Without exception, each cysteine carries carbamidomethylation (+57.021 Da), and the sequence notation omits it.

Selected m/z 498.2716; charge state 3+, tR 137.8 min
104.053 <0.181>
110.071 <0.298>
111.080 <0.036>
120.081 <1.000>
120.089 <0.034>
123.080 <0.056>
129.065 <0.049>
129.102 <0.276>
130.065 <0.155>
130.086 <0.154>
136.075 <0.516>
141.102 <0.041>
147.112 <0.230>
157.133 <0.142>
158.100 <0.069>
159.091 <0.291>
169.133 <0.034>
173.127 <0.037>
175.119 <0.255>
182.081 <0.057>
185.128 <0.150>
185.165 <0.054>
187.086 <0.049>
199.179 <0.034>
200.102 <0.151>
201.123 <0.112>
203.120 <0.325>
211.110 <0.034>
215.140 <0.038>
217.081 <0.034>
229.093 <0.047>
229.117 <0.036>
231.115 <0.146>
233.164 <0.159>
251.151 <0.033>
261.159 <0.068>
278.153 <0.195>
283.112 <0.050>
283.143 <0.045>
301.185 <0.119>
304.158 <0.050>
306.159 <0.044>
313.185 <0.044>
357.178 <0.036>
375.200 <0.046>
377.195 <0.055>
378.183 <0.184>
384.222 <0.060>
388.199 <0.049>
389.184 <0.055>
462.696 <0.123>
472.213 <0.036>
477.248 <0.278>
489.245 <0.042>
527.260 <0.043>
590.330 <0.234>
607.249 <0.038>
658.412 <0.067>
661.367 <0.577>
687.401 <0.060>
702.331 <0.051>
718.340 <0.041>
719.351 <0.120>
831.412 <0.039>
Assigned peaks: [(120.081, "imm(F)"), (661.367, "y(6)"), (203.120, "a(2)"), (477.248, "y(4)"), (129.102, "y(1)-18"), (590.330, "y(5)"), (147.112, "y(1)"), (278.153, "y(2)"), (378.183, "b(3)"), (104.053, "imm(M)"), (233.164, "FI-28 internal"), (130.086, "y(1)-17"), (200.102, "AQ internal"), (185.128, "IA internal"), (231.115, "b(2)"), (157.133, "IA-28 internal"), (719.351, "b(6)"), (261.159, "FI internal"), (384.222, "ALAQ internal"), (389.184, "y(3)-17"), (702.331, "b(6)-17"), (388.199, "y(3)-18"), (229.093, "NN internal"), (375.200, "FIN internal"), (313.185, "LAQ internal"), (489.245, "FINN internal")]
ID: MVFINNIALAQMK
Estimated confidence: near certain
Alternative assignments: -
Mods: none; Intensity explained: 61%; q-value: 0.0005; Protein match: Leucine-rich PPR motif-containing protein, mitochondrial (Lrpprc, Q6PB66); Residues: 1175-1187; Taxon: Mus musculus; Precursor neutral mass: 1491.793 Da; Stretches of unproven order: M1-V2, I4-N6, A10-Q11

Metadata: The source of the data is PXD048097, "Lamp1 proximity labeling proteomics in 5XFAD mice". The biological material was derived from Mus musculus. Recorded for this sample: treatment: proximity labeling with Lamp1 bait. The peptides come from proteins digested with trypsin. Instrument: Q Exactive; fragmentation: HCD.